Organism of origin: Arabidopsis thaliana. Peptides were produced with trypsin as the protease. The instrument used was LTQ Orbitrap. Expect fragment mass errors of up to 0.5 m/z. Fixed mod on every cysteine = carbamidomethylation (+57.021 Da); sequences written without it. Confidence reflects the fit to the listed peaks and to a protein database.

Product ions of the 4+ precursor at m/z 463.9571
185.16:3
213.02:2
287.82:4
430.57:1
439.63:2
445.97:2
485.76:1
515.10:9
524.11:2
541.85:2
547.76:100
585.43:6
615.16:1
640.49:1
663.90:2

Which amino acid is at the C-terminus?
R = arginine.

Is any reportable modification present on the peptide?
Yes. The peptide carries the following: phosphorylation on S7.

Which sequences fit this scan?
VIADKPS[Phospho]DEEDDRQR
Estimated probability: 98%
Other contenders: none in contention

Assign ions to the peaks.
185.16 a2 | 213.02 b2 | 287.82 y4 2+ | 515.10 y13-H3PO4 3+ | 547.76 y13 3+ | 585.43 y14 3+

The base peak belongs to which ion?
The peak at m/z 547.76 is the ion y13 3+, which here means the last 13 residues (ADKPSDEEDDRQR), charge 3+.

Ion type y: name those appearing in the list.
y4, y13 and y14.

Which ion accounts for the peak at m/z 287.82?
The peak at m/z 287.82 is the ion y4 2+, which here means the last 4 residues (DRQR), charge 2+.